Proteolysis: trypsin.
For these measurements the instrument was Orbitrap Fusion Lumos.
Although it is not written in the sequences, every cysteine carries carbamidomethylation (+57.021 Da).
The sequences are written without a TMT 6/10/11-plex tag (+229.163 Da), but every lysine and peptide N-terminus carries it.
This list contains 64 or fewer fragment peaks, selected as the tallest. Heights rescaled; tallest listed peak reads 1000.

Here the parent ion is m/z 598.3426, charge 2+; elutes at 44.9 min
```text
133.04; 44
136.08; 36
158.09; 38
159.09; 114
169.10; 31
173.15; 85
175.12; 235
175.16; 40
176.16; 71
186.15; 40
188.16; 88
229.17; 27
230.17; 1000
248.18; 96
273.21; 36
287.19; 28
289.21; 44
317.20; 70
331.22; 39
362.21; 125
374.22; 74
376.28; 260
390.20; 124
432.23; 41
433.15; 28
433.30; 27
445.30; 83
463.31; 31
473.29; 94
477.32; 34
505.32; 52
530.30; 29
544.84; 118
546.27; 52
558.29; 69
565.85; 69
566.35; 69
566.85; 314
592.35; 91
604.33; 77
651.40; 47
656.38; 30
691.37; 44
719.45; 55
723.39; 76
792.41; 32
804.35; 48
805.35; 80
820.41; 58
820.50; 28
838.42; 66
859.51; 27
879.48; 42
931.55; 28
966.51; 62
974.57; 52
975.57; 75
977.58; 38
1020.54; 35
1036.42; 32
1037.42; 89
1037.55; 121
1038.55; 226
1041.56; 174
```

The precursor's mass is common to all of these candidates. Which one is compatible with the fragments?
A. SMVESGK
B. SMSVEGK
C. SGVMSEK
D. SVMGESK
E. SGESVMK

Answer: C (SGVMSEK).

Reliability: very strong
Labelled peaks: {"230.17": "intact tag", "289.21": "a1", "317.20": "b1", "374.22": "b2", "376.28": "y1", "445.30": "a3", "473.29": "b3", "505.32": "y2", "592.35": "y3", "604.33": "b4", "691.37": "b5", "723.39": "y4", "792.41": "a6", "820.41": "b6", "879.48": "y6"}